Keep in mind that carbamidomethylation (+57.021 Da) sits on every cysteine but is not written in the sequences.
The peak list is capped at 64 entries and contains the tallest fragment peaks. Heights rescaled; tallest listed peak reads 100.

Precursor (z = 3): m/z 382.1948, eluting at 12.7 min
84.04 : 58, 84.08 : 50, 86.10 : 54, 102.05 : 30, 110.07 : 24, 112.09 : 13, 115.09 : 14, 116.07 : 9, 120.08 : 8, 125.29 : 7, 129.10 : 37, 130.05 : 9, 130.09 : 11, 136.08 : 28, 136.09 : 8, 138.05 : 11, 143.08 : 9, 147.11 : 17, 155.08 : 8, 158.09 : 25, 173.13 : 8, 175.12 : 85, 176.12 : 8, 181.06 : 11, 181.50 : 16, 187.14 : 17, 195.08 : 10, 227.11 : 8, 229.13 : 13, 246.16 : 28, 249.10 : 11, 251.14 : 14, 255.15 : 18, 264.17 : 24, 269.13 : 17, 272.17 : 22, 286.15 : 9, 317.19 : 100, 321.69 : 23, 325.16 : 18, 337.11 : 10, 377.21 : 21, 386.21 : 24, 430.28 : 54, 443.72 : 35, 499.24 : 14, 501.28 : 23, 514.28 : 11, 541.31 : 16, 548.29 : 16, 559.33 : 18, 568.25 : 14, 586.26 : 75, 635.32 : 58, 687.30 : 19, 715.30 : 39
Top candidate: ERGQDELAAR, 0.99
Chemical formula: C45H77N17O18 | Calculated monoisotopic mass: 1143.5632 Da | Precursor error: -0.6 ppm | Share of listed intensity explained: 54% | Cleavages seen: 6 of 9 | From protein: Uncharacterized protein (TGME49_230940, S8F2W9) | Residues the ladder does not order: E1-R2, G3-D5
Annotation: imm E-H2O 84.04, imm L/I 86.10, a1 102.05, imm R-NH3 112.09, int. AA-CO 115.09, int. AA 143.08, y1-NH3 158.09, y1 175.12, y1 iso1 176.12, b4-H2O++ 227.11, y2-NH3 229.13, y2 246.16, b2-NH3 269.13, b2 286.15, y3 317.19, b3-H2O 325.16, y4 430.28, y5-H2O 541.31, y5 559.33, b5-H2O 568.25, b5 586.26, a6 687.30, b6 715.30

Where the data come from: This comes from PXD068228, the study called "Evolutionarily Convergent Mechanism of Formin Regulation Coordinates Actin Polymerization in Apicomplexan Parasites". Species: Toxoplasma gondii ME49. Sample details: strain: ME49; extract: in-gel tryptic digest. The digestion used trypsin. Tandem mass spectra were obtained on Orbitrap Eclipse.